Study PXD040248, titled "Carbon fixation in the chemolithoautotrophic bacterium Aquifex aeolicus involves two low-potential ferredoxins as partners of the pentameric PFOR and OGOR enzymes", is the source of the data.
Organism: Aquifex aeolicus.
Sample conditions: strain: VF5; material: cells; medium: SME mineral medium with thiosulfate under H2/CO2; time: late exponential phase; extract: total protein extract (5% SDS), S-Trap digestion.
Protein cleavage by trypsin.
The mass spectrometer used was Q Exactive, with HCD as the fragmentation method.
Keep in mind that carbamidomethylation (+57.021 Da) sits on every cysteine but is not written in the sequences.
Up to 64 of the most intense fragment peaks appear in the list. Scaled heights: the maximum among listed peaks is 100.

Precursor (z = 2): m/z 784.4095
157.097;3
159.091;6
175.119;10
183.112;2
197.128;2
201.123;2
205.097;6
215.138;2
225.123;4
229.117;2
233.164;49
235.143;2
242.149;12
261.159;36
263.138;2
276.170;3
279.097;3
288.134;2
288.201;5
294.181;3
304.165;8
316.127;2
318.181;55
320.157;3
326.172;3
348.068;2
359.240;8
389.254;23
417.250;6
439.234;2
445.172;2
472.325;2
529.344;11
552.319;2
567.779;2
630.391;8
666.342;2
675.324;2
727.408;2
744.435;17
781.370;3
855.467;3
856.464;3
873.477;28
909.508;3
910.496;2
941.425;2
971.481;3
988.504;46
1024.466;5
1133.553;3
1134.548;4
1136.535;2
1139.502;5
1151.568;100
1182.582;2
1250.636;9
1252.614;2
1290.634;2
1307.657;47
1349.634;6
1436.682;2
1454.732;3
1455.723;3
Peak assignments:
mz,ion
175.119,y(1) +R
288.201,y(2) +L
359.240,y(3) +A
472.325,y(4) +L
529.344,y(5) +G
630.391,y(6) +T
744.435,y(7) +N
873.477,y(8) +E
988.504,y(9) +D
1151.568,y(10) +Y
1250.636,y(11) +V
1307.657,y(12) +G
1454.732,y(13) +F
261.159,b(2) +LF
318.181,b(3) +G
417.250,b(4) +V
727.408,y(7)-NH3
855.467,y(8)-H2O
971.481,y(9)-NH3
1133.553,y(10)-H2O
1134.548,y(10)-NH3
567.779,y(10)-NH3²⁺
1290.634,y(12)-NH3
233.164,a(2)
389.254,a(4)
157.097,int. GV
205.097,int. FG
235.143,int. VY-CO
242.149,int. GLA
263.138,int. VY
279.097,int. YD
304.165,int. FGV
320.157,int. GVY
856.464,y(8)-H2O+i
1455.723,y(13)+i
Potential peptides:
  LFGVYDENTGLALR [99%]
Mods: none | Theoretical neutral mass: 1566.8042 Da | Precursor mass error: +0.2 ppm | Matched intensity: 87% | Backbone bonds with an ion: 13 of 13 | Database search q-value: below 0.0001 | Protein: Alkyl hydroperoxide reductase C (ahpC1, O66779) | Residues: 125-138